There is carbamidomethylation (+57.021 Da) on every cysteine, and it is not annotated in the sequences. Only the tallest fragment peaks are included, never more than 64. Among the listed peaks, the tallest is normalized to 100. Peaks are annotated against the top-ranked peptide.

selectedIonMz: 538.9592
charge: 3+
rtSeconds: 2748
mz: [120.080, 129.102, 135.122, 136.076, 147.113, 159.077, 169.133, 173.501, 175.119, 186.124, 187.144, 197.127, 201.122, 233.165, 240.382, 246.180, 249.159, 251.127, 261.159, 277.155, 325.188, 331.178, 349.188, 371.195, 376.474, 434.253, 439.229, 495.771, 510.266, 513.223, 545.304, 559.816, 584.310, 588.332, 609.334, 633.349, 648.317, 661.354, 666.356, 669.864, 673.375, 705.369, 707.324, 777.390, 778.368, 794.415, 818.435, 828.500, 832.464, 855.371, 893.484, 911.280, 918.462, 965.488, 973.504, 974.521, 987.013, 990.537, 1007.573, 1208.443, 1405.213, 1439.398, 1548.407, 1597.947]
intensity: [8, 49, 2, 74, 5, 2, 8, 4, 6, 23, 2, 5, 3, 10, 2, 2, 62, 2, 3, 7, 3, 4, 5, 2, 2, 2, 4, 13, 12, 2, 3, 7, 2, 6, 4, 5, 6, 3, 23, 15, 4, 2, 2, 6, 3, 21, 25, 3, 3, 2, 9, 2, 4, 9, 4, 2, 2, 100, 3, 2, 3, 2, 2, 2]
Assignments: 175.119 -> y1, 439.229 -> y3, 510.266 -> y4, 609.334 -> y5, 666.356 -> y6, 794.415 -> y7, 893.484 -> y8, 990.537 -> y9, 495.771 -> y9^2, 559.816 -> y10^2, 588.332 -> y11^2, 669.864 -> y12^2, 277.155 -> b2, 777.390 -> y7-17, 973.504 -> y9-17, 661.354 -> b12-18^2, 249.159 -> a2, 169.133 -> int PV-28, 186.124 -> int GK, 197.127 -> int PV, 325.188 -> int PVQ, 349.188 -> int YGK, 136.076 -> imm Y
Putative peptide: YIYGKPVQGVAYTR (very high, 99%)
Modified residues: none
Order not fixed by the main ion series: Y1-I2, Y12-T13

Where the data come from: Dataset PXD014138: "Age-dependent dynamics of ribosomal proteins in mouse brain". The sample under study is from Mus musculus. The sample: strain: CD-1 IGS. The protein sample was treated with trypsin for digestion. Data were collected on Orbitrap Fusion.